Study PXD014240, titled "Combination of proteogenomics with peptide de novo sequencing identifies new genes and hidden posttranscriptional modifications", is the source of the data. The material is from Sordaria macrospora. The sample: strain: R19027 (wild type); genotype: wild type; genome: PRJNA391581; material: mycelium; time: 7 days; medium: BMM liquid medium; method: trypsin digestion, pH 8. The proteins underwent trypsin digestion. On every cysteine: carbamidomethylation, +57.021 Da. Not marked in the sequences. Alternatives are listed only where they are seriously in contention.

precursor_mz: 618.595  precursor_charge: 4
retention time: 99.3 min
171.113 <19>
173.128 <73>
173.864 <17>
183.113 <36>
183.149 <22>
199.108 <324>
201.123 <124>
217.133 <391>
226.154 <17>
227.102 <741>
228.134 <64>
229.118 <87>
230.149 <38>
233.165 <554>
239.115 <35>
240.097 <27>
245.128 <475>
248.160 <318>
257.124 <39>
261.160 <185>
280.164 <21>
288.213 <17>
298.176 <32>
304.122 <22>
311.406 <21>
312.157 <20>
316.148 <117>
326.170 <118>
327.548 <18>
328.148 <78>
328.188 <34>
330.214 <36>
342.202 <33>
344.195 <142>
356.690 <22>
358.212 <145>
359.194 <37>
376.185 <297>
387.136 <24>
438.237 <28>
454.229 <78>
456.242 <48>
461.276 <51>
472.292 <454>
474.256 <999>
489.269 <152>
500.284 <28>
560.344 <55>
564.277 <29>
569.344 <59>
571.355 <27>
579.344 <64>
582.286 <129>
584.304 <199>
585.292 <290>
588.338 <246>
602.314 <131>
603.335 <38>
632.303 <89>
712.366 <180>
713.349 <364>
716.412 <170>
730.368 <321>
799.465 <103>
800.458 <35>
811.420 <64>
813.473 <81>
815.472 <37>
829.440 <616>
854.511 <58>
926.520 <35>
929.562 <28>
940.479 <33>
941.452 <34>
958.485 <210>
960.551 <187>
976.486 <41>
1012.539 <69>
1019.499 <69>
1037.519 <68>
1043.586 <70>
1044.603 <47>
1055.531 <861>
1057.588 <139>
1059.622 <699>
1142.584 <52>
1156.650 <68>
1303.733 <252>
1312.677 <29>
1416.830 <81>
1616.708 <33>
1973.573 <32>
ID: FLDLVKPFVPFLPEVQQPETK
How sure: confident
Mods: none
Molecular formula: C120H183N25O31
Monoisotopic mass: 2470.3512 Da
Matched intensity: 84%
Cleavages seen: 15 of 20
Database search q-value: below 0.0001
Protein's organism: Sordaria macrospora
Neutral mass: 2470.351 Da
Ion assignments: 474.256 y4, 1055.531 y9, 227.102 int(PE), 1059.622 b9, 829.440 y7, 233.165 a2, 245.128 int(PF), 472.292 int(VKPF), 217.133 int(PF-CO), 713.349 y6-NH3, 199.108 int(PE-CO), 730.368 y6, 248.160 y2, 376.185 b3, 585.292 y5-NH3, 1303.733 b11, 588.338 b5, 958.485 y8, 584.304 y5-H2O, 960.551 b8, 261.160 b2, 712.366 y6-H2O, 489.269 b4, 358.212 int(PFL), 344.195 int(PFV), 602.314 y5, 582.286 int(PEVQQ), 326.170 int(PEV), 229.118 y4-NH3^2+, 1416.830 b12, 813.473 b7, 328.148 int(PET), 454.229 int(PEVQ), 1037.519 y9-H2O, 228.134 int(VQ), 811.420 y7-H2O, 560.344 a5, 461.276 a4, 456.242 y4-H2O, 257.124 int(QQ), 230.149 y2-H2O, 359.194 y3-H2O, 926.520 b16-H2O^2+, 328.188 int(DLV), 941.452 y8-NH3, 342.202 int(LDL), 940.479 y8-H2O, 356.690 y6-H2O^2+, 226.154 int(KP)